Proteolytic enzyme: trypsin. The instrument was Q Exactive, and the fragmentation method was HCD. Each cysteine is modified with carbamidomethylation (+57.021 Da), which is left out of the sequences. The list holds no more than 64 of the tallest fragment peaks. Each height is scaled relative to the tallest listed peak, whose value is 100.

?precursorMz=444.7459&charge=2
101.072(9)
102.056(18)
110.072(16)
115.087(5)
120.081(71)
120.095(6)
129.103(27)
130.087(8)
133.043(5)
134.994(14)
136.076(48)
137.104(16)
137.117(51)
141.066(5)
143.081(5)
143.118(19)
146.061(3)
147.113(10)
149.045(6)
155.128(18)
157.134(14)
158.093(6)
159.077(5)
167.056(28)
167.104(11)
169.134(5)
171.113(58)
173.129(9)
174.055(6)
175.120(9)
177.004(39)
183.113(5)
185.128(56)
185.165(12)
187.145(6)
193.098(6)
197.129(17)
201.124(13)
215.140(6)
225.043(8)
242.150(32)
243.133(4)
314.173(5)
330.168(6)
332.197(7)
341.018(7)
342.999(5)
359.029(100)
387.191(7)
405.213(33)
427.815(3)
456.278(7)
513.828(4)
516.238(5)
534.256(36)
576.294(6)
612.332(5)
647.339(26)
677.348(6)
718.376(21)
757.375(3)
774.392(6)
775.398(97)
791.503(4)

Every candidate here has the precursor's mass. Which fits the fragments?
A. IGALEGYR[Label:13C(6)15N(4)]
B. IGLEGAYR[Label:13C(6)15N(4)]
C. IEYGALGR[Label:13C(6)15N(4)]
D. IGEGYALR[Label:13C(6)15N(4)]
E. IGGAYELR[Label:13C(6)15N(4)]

Candidate A: IGALEGYR[Label:13C(6)15N(4)]. Matches (b and y ions) = 8 for A, 4 for B, 6 for C, 4 for D and 4 for E.

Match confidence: 99%
Fragment ions: {"102.056": "immonium E", "136.076": "immonium Y", "143.118": "a2", "171.113": "b2", "185.128": "y1", "242.150": "b3", "314.173": "internal ALE", "405.213": "y3", "534.256": "y4", "647.339": "y5", "718.376": "y6", "775.398": "y7"}